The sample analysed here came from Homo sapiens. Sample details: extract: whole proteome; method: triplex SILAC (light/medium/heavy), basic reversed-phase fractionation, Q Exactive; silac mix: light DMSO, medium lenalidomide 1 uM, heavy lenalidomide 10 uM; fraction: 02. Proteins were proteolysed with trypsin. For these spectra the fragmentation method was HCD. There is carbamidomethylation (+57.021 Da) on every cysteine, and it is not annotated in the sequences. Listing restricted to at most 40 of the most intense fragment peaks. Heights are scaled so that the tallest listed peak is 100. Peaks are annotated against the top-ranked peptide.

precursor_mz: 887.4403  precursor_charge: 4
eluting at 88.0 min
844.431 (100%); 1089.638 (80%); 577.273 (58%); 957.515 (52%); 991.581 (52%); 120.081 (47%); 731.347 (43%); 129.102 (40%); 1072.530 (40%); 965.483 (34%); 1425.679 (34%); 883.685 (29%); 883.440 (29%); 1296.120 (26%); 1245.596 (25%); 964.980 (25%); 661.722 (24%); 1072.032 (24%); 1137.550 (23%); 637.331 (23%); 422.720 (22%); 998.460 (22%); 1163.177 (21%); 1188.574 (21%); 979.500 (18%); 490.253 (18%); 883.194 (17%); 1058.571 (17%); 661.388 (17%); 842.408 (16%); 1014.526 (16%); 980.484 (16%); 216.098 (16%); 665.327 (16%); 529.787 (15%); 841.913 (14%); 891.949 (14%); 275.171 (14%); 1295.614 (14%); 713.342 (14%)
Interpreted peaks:
ion	m/z
y2 +QK	275.171
y5 +NFE	665.327
y7 +WK	979.500
y7^2	490.253
y11	1425.679
y11^2	713.342
y13^2 +KE	841.913
y15^2 +FV	964.980
y17^2 +DV	1072.032
y18^2 +M	1137.550
y21^2 +TNT	1295.614
b5	577.273
b7 +PG	731.347
b8 +L	844.431
b8^2	422.720
b9 +L	957.515
b10 +T	1058.571
b10^2	529.787
b12^2 +NT	637.331
b16^2	883.440
y1-H2O	129.102
int. TN	216.098
Imm-F	120.081
y13^2 M+1	842.408
y15^2 M+1	965.483
y17^2 M+1	1072.530
y21^2 M+1	1296.120
Top hit: AFRSDPGLLTNTMDVFVKEPSFDWKNFEQK [0.99]
Modifications: none; Chemical formula: C162H240N40O48S; Monoisotopic mass: 3545.7289 Da; Source protein: DNA-dependent protein kinase catalytic subunit (PRKDC, P78527); Location: 3990-4019; Protein's organism: Homo sapiens; Measured neutral mass: 3545.732 Da; Order not shown by the fragments: A1-D5, P6-G7, N11-T12, D14-V15, K18-E19, P20-D23, W24-K25, N26-E28, Q29-K30